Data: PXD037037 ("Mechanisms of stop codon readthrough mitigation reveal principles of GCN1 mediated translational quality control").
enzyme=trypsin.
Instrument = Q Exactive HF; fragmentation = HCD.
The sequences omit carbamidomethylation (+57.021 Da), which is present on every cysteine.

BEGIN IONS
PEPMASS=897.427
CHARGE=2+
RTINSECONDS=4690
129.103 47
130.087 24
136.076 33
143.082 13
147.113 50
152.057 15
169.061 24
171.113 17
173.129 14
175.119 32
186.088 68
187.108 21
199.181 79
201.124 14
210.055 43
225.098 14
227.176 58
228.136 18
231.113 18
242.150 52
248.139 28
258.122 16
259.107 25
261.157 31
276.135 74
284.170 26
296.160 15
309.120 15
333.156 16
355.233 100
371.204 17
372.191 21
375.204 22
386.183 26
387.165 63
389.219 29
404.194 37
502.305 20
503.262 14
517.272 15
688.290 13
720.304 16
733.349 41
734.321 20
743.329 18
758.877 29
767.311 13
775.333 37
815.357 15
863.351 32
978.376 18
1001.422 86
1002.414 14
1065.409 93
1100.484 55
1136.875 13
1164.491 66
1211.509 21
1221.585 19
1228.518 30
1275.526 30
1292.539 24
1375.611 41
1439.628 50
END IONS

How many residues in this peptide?
The peptide has 15 residues.

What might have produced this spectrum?
ILQFQVSDESEM(ox)SHK [0.99]

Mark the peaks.
y1-18 at 129.103, y1-17 at 130.087, y1 at 147.113, a2 at 199.181, b2 at 227.176, y2 at 284.170, b3 at 355.233, y3 at 371.204, internal-FQV at 375.204, internal-LQF at 389.219, internal-QFQ at 404.194, b4 at 502.305, internal-QFQV at 503.262, y12(2+) at 720.304, y6 at 734.321, y13-18(2+) at 775.333, b14-18(2+) at 815.357, y7 at 863.351, y8 at 978.376, y9-64 at 1001.422, y9 at 1065.409, y10-64 at 1100.484, y10 at 1164.491, y11-17 at 1275.526, y11 at 1292.539, y12-64 at 1375.611, y12 at 1439.628

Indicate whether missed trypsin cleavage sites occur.
No missed cleavages.